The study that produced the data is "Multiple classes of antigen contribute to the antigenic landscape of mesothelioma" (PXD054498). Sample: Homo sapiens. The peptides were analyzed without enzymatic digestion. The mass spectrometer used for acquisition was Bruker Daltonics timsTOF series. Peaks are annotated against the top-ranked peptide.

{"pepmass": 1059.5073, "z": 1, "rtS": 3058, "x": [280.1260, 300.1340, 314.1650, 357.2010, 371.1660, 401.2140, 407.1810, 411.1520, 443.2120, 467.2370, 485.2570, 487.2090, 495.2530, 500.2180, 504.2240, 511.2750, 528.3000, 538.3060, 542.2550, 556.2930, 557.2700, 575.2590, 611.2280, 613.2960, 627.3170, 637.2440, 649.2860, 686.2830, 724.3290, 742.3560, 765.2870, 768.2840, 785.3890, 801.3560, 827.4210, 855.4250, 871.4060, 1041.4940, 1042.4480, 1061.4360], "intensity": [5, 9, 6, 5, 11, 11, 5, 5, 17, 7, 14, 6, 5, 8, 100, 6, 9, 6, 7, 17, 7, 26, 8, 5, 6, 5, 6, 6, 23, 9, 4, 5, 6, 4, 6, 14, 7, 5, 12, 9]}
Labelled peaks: {"internal APM": 300.1340, "internal IEA": 314.1650, "internal APMA": 371.1660, "b4": 485.2570, "y4": 504.2240, "a5": 528.3000, "b5": 556.2930, "y5": 575.2590, "y6-H2O": 686.2830, "a8": 827.4210, "b8": 855.4250, "prec-H2O": 1041.4940}
Plausible peptides:
- EIIEAPMAW (prob. 0.99)
PTMs: none
Elemental formula: C49H74N10O14S
Bonds covered: 3 of 8
Source protein: Glycine amidinotransferase, mitochondrial (GATM, P50440)
Location: 178-186
Observed mass: 1058.500 Da